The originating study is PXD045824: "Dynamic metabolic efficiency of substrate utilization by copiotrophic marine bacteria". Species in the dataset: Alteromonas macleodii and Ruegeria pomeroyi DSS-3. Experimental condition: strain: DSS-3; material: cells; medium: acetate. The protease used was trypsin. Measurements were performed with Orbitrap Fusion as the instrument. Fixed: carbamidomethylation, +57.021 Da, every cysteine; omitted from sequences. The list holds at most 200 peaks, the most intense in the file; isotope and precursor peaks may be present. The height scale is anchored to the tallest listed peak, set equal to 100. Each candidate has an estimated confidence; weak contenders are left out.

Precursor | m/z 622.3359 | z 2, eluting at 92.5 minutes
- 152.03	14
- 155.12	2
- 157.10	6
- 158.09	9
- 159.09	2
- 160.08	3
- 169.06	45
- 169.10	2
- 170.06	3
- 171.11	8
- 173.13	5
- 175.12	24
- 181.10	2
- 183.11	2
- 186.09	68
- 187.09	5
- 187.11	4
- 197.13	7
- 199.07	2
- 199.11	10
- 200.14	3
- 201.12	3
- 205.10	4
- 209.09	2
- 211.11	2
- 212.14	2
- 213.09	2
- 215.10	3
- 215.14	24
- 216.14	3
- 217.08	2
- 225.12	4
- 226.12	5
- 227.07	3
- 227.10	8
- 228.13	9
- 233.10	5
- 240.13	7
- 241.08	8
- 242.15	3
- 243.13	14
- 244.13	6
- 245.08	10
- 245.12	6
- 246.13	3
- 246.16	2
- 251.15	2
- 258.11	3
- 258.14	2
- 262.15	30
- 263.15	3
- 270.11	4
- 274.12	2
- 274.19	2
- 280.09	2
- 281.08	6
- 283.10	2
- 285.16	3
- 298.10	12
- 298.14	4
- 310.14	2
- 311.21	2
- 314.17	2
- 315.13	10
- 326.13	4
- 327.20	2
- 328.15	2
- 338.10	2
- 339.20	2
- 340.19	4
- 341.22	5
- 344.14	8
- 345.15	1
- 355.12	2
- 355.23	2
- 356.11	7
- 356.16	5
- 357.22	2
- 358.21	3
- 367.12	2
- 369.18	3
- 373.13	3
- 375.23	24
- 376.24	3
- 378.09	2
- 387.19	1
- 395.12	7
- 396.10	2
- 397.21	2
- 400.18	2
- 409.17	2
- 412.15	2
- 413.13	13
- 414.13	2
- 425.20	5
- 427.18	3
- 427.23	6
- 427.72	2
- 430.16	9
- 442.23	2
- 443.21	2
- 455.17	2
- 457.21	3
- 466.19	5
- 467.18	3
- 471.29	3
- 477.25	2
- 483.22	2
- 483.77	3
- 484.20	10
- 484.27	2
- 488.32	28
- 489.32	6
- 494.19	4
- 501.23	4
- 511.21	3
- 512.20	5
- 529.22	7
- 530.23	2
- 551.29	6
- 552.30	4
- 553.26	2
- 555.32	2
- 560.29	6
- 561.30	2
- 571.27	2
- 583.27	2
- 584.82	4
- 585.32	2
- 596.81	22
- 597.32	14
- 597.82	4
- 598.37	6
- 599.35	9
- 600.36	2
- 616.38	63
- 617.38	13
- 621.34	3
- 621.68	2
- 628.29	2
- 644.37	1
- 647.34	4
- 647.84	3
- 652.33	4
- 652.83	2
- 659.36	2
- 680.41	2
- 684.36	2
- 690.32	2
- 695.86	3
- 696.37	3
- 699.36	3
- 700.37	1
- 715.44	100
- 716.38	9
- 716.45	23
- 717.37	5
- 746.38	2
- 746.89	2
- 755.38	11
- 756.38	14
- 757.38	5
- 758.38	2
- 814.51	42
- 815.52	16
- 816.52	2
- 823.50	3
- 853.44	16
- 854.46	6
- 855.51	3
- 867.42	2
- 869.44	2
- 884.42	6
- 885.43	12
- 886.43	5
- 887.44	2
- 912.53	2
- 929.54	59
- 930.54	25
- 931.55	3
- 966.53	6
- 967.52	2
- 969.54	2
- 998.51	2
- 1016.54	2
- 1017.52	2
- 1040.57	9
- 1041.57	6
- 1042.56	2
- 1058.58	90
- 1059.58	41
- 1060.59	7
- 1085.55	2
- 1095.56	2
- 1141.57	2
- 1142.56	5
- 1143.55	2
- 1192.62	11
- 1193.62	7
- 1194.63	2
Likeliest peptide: GQEDVVQLLSR
Match confidence: 0.99
PTMs: none
Formula: C52H90N16O19
Monoisotopic mass: 1242.6568 Da
Error: +0.3 ppm
Bond coverage: 9 of 10
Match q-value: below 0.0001
Protein match: Ribosome-binding factor A (rbfA, Q5LLT6)
Measured neutral mass: 1242.657 Da
Assigned peaks:
a2: 158.09
b2-NH3: 169.06
b2-NH3 M+1: 170.06
int. LS-CO: 173.13
y1: 175.12
int. LS-H2O: 183.11
b2: 186.09
b2 M+1: 187.09
int. DV-CO: 187.11
int. VQ-CO: 200.14
int. LS: 201.12
int. DV: 215.10
int. ED-CO: 217.08
int. ED-H2O: 227.07
int. VQ: 228.13
int. QL: 242.15
int. ED: 245.08
y2-NH3: 245.12
int. QE: 258.11
y2: 262.15
y2 M+1: 263.15
b3-NH3: 298.10
int. DVV: 314.17
b3: 315.13
int. EDV-H2O: 326.13
int. VVQ: 327.20
int. VQL: 341.22
int. EDV: 344.14
int. QED-H2O: 355.12
int. QLL: 355.23
y3-H2O: 357.22
y3-NH3: 358.21
int. QED: 373.13
y3: 375.23
y3 M+1: 376.24
b4-H2O: 412.15
b4-NH3: 413.13
b4-NH3 M+1: 414.13
b4: 430.16
int. DVVQ: 442.23
int. EDVV: 443.21
y4-NH3: 471.29
y4: 488.32
y4 M+1: 489.32
a5: 501.23
b5-H2O: 511.21
b5-NH3: 512.20
b5: 529.22
b5 M+1: 530.23
y10-H2O 2+: 584.82
y10-H2O 2+ M+1: 585.32
y5-H2O: 598.37
y5-NH3: 599.35
y5-NH3 M+1: 600.36
y5: 616.38
y5 M+1: 617.38
b6: 628.29
y6: 715.44
y6 M+1: 716.45
y7: 814.51
y7 M+1: 815.52
y7 M+2: 816.52
b8: 869.44
y8: 929.54
y8 M+1: 930.54
y8 M+2: 931.55
y9-H2O: 1040.57
y9-H2O M+1: 1041.57
y9: 1058.58
y9 M+1: 1059.58
y9 M+2: 1060.59